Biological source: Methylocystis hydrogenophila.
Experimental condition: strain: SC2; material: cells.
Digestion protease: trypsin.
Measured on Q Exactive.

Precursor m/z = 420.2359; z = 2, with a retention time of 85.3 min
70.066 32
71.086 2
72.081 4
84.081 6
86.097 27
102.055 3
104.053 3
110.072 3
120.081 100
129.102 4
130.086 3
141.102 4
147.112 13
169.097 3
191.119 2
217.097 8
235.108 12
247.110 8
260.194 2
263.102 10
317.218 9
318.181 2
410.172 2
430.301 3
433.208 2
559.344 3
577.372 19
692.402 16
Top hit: FDFLGLK
Reliability: confident
Formula: C42H62N8O10; Calculated monoisotopic mass: 838.4589 Da; Precursor error: -2.0 ppm; Intensity explained: 76%; Cleavages seen: 6 of 6; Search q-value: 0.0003; Observed mass: 838.457 Da; Residues whose order the peaks leave open: none
Peaks accounted for: 84.081: K-NH3 immonium; 86.097: L/I immonium; 120.081: F immonium; 129.102: y1-H2O; 130.086: y1-NH3; 147.112: y1; 235.108: a2; 260.194: y2; 263.102: b2; 317.218: y3; 318.181: int(FLG); 410.172: b3; 430.301: y4; 433.208: int(DFLG); 577.372: y5; 692.402: y6